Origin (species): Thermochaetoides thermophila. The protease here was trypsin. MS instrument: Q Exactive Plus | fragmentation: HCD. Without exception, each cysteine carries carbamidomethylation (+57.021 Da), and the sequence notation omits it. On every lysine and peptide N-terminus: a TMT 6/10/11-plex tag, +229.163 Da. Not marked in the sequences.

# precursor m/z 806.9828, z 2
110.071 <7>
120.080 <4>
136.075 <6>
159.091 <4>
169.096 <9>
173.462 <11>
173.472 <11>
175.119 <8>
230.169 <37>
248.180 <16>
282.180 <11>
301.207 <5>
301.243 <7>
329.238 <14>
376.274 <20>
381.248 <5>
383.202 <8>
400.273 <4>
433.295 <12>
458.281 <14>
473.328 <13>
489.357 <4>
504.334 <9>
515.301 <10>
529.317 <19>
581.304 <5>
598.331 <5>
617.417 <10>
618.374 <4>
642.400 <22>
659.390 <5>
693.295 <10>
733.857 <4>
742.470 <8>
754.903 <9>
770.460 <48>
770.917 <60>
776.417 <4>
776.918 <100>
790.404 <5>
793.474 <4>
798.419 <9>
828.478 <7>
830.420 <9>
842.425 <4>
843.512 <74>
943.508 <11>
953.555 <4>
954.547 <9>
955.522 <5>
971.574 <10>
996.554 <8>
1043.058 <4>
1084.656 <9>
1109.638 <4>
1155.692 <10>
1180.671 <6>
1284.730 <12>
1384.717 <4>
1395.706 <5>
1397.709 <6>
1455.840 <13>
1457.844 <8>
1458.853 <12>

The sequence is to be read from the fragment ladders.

With a charge of 2+, the precursor at m/z 806.9828 amounts to 1611.951 Da as a neutral molecule.

The y ladder begins at 19.018 (water plus a proton) and is read from the C-terminus:
y1 376.274: +357.256 = K(+229.16)
y2 433.295: +57.021 = G
y3 504.334: +71.039 = A
y4 617.417: +113.083 = L/I
y6 843.512: +226.095 = maybe E + P; order not shown
y7 971.574: +128.062 = Q
y8 1084.656: +113.082 = L/I
y9 1155.692: +71.036 = A
y10 1284.730: +129.038 = possibly E
MH+ minus the last y ion: 328.23 = V with the terminal +229.16

b series, N-terminal residue first, counted from a proton (1.007):
b1 329.238: +328.231 = V with the terminal +229.16
b2 458.281: +129.043 = possibly E
b3 529.317: +71.036 = A
b4 642.400: +113.083 = L/I
b5 770.460: +128.060 = Q
b7 996.554: +226.094 = maybe E + P; order not shown
b8 1109.638: +113.084 = L/I
b9 1180.671: +71.033 = A
What remains between the final b ion and the whole peptide (MH+, less water)? 414.28 = maybe G + K(+229.16); order not shown

What the steps support is V(129.043 Da)ALQ(226.094 Da)LAGK; they leave the rest open. Read L as L or I.

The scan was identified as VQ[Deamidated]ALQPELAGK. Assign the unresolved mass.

129.043 = Q[Deamidated] (calculated 129.043)
226.094 = PE (calculated 226.095)
The peptide's calculated mass is 1611.960 Da.

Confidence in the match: 0.99
Annotated peaks: y6 = 843.512, b5 = 770.460, intact tag = 230.169, b4 = 642.400, y1 = 376.274, b3 = 529.317, b1 = 329.238, b2 = 458.281, y10 = 1284.730, y2 = 433.295, y7 = 971.574, y9 = 1155.692, y4 = 617.417, y7-NH3 = 954.547, y3 = 504.334, y8 = 1084.656, b7 = 996.554, a5 = 742.470, a1 = 301.243, b9 = 1180.671, b8 = 1109.638, y7-H2O = 953.555